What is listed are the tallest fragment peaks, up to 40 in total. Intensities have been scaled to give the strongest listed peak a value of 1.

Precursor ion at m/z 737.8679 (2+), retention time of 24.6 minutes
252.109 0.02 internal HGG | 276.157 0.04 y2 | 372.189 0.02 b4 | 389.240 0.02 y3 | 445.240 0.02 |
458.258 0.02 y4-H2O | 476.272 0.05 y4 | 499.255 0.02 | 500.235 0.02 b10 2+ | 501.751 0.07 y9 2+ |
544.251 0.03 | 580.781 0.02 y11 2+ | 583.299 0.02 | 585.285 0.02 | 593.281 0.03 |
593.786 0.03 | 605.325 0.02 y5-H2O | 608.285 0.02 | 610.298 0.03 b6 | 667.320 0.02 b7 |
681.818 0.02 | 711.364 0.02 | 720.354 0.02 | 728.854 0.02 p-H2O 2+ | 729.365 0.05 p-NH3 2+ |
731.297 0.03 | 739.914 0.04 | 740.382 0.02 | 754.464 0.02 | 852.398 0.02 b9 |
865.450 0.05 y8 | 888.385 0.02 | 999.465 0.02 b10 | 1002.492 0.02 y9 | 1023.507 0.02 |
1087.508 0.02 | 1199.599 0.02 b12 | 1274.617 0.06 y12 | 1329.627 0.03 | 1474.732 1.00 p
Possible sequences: {"LSNGTHGGQFSLEK": "99%"}
Elemental formula: C63H99N19O22; Monoisotopic mass: 1473.7212 Da; Precursor mass error: +0.0 ppm; Explained intensity: 80%; Cleavages seen: 10 of 13; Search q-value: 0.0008; Protein match: Calcineurin-like phosphoesterase (SAMN05444388_102505, A0A1M5JGP1); Location: 241-254; Taxon: Flavobacterium johnsoniae; Termini: one end was not made by the enzyme

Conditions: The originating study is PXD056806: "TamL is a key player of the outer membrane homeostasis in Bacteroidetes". Sample species: Flavobacterium johnsoniae. Experimental condition: medium: CYE medium. The peptides come from proteins digested with trypsin. The instrument used was timsTOF Pro.